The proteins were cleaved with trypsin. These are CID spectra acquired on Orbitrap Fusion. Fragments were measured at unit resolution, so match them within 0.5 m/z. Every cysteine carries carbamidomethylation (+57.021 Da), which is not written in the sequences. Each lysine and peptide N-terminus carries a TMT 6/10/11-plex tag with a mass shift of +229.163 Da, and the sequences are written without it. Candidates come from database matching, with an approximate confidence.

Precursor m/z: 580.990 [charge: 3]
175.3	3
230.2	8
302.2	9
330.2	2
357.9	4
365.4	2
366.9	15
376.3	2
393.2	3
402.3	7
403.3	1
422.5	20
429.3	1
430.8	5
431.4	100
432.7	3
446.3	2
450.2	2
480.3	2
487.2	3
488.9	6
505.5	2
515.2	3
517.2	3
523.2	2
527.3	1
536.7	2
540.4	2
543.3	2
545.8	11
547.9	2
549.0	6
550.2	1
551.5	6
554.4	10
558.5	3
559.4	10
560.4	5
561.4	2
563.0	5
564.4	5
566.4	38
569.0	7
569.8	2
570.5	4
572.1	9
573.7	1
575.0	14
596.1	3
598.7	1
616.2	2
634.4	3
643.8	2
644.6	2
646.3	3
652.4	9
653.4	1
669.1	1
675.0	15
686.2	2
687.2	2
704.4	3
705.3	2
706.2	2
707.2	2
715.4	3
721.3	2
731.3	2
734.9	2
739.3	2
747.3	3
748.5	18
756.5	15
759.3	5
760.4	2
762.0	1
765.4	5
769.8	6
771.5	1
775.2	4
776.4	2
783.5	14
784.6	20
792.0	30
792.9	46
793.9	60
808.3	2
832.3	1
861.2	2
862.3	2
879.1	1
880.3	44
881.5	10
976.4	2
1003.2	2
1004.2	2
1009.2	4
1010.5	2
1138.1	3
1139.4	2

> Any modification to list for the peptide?
Modifications to report: none.

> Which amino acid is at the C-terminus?
Arginine, written R.

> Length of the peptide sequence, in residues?
Number of residues: 11.

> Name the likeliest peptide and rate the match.
YGTTLDEEKAR
P(correct): 99%

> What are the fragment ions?
302.2 y3^2
366.9 y4^2
393.2 b1
422.5 y5-H2O^2 or a2
431.4 y5^2
488.9 y6^2
545.8 y7^2
551.5 b3
575.0 p-H2O^3
596.1 y8^2
634.4 b4-H2O
646.3 y9^2
652.4 b4
653.4 b4 M+1
675.0 y10^2
748.5 b9^2
765.4 b5
880.3 b6

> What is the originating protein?
Teneurin-4 (TENM4, Q6N022), residues 2679 to 2689.

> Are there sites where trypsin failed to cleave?
No cut occurred after K9, so the count is 1.

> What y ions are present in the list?
y3, y4, y5, y6, y7, y8, y9 and y10.